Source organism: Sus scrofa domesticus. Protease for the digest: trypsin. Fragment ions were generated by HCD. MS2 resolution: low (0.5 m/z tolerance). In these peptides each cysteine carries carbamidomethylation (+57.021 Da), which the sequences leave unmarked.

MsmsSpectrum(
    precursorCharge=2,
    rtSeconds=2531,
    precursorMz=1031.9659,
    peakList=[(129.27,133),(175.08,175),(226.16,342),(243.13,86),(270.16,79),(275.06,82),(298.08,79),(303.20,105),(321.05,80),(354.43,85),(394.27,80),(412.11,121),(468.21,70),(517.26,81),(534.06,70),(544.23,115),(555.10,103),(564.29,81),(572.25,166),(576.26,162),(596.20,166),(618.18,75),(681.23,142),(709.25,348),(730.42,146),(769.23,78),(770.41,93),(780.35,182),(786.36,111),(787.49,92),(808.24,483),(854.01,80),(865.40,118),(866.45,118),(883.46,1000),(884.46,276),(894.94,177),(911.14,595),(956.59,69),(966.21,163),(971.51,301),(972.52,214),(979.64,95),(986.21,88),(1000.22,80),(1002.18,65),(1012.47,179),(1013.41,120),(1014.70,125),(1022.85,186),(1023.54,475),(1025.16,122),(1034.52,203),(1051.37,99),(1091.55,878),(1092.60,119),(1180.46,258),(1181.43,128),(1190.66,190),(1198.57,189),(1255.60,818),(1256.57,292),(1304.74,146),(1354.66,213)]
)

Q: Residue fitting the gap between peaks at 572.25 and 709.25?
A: The peaks are 137.00 apart, matching histidine (H) with residue mass 137.06.

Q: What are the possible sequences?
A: NCHCHVGWEPPLCLQR
Confidence in the match: 0.99

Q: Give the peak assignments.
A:
m/z 175.08: y1
m/z 275.06: b2
m/z 303.20: y2
m/z 394.27: b3-18
m/z 412.11: b3
m/z 544.23: a4
m/z 555.10: b4-17
m/z 572.25: b4
m/z 576.26: y4
m/z 681.23: a5
m/z 709.25: b5
m/z 769.23: y6-17
m/z 780.35: a6
m/z 786.36: y6
m/z 808.24: b6
m/z 865.40: y7-18 or b7
m/z 866.45: y7-17
m/z 883.46: y7
m/z 884.46: y7 M+1
m/z 894.94: y14^2+
m/z 1012.47: y8
m/z 1013.41: y8 M+1
m/z 1022.85: precursor-18^2+
m/z 1051.37: b8
m/z 1180.46: b9
m/z 1181.43: b9 M+1
m/z 1198.57: y9
m/z 1255.60: y10
m/z 1256.57: y10 M+1
m/z 1354.66: y11

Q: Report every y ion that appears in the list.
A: y1, y2, y4, y6, y7, y8, y9, y10, y11 and y14.